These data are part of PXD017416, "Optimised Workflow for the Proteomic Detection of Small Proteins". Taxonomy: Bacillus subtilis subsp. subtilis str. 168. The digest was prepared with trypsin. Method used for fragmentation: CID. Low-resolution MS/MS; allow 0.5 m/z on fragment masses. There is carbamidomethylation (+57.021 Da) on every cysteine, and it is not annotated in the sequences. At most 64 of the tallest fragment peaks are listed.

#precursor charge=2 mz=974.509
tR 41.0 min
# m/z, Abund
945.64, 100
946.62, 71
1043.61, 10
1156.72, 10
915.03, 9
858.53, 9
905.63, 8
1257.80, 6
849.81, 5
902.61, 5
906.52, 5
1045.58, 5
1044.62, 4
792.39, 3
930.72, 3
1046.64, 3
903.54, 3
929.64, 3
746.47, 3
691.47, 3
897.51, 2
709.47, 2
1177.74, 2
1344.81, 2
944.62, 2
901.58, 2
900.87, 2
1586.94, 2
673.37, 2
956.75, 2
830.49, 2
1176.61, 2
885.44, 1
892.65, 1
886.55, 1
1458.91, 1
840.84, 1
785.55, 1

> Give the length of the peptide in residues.
Residues: 18.

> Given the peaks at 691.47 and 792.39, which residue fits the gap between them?
The two peaks differ by 100.92; this matches threonine (T), residue mass 101.05.

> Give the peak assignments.
y7 at 691.47; y8 at 792.39; y9 at 905.63; b7 at 830.49; b8 at 944.62; b9 at 1043.61; b10 at 1156.72; b11 at 1257.80; b12 at 1344.81; b13 at 1458.91; b15 at 1586.94; b16^2+ at 858.53; b17^2+ at 915.03; y9 isotope at 906.52; b9 isotope at 1044.62

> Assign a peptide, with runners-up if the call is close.
AVIERFNNVLTSNGAEIT
Assignment confidence: 0.99

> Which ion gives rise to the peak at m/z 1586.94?
mz=1586.94; ion=b15; description=the first 15 residues (AVIERFNNVLTSNGA), charge 1+

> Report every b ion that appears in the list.
b7, b8, b9, b10, b11, b12, b13, b15, b16 and b17.

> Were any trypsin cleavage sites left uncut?
The number of missed sites is 1: after R5.

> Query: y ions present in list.
y7, y8 and y9.